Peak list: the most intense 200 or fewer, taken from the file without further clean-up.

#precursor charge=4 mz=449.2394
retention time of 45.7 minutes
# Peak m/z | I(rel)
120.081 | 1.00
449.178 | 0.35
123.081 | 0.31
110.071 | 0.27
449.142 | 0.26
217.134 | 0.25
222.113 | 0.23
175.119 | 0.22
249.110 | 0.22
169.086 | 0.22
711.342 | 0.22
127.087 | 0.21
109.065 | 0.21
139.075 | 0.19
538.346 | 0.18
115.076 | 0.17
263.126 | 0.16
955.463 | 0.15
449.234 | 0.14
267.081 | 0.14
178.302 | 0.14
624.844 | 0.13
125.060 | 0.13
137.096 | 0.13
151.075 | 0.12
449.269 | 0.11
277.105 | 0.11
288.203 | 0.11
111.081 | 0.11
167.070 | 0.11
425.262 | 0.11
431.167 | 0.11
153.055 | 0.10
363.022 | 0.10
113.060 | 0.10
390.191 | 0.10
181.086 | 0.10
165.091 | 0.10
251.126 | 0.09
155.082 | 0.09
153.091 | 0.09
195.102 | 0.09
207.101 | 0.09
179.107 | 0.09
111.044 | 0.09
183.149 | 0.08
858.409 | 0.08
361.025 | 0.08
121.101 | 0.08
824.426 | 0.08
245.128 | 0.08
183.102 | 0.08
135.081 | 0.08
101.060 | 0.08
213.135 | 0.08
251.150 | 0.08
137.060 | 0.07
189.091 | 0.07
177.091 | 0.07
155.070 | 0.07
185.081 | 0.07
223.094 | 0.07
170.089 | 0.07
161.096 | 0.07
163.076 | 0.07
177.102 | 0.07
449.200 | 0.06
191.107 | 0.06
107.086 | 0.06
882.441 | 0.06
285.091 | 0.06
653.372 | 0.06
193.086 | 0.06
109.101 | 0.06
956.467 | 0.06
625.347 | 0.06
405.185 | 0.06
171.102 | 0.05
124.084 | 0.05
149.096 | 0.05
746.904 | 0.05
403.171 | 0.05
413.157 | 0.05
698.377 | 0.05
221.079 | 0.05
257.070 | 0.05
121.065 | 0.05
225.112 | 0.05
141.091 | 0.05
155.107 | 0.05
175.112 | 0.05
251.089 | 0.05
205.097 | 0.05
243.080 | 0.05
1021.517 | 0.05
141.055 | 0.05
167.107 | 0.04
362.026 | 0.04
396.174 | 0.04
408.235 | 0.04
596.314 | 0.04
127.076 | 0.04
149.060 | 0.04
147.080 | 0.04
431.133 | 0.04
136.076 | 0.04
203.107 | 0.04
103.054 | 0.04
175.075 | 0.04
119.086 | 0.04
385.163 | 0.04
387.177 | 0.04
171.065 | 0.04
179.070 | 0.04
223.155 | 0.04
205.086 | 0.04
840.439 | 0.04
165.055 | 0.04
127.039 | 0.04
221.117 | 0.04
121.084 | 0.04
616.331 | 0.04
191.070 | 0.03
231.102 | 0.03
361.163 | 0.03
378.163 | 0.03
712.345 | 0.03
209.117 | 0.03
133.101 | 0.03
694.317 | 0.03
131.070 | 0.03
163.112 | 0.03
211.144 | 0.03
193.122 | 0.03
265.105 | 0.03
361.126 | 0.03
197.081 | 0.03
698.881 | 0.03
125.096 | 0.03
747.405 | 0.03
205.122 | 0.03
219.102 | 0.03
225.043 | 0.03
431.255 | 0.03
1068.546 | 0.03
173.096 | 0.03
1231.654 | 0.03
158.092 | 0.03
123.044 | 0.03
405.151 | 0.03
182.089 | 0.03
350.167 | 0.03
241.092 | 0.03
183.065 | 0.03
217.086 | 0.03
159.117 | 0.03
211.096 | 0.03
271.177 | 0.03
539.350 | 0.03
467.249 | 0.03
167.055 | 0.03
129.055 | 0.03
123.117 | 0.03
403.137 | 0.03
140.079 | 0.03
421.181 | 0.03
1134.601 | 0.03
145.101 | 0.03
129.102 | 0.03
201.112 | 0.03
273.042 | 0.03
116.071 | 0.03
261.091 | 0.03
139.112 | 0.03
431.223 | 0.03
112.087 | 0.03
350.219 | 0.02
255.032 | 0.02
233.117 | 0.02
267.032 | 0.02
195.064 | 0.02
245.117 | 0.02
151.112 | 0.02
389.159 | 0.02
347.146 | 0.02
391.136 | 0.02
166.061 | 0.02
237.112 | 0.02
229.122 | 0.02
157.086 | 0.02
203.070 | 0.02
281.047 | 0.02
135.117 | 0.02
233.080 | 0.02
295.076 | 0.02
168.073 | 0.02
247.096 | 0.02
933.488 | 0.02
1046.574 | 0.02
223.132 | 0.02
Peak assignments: 175.119 y1 | 288.203 y2 | 425.262 y3 | 213.135 y3(2+) | 538.346 y4 | 653.372 y5 | 882.441 y7 | 624.844 y10(2+) | 698.377 y11(2+) | 746.904 y12(2+) | 205.097 b2 | 158.092 y1-NH3 | 271.177 y2-NH3 | 408.235 y3-NH3 | 1021.517 y8-NH3 | 1134.601 y9-NH3 | 1231.654 y10-NH3 | 616.331 y10-NH3(2+) | 177.102 a2 | 596.314 PIRND internal | 711.342 PIRNDD internal | 110.071 imm(H) | 112.087 imm(R-NH3) | 120.081 imm(F) | 121.084 imm(F)+i | 539.350 y4+i | 625.347 y10(2+)+i | 698.881 y11(2+)+i | 712.345 PIRNDD internal+i | 747.405 y12(2+)+i
Peptide call: FGPPFPIRNDDIHLR (0.90)
Modifications: none | Molecular formula: C83H124N24O21 | Calculated monoisotopic mass: 1792.9373 Da | Explained intensity: 22% | Protein: Cryptocyanin (O3P69_003801, A0AAW0UGX5) | Position in protein: 274-288 | Measured neutral mass: 1792.928 Da

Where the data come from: Species sampled: Scylla paramamosain. Digestion of the proteins employed trypsin. Instrument: Orbitrap Fusion Lumos; fragmentation: HCD.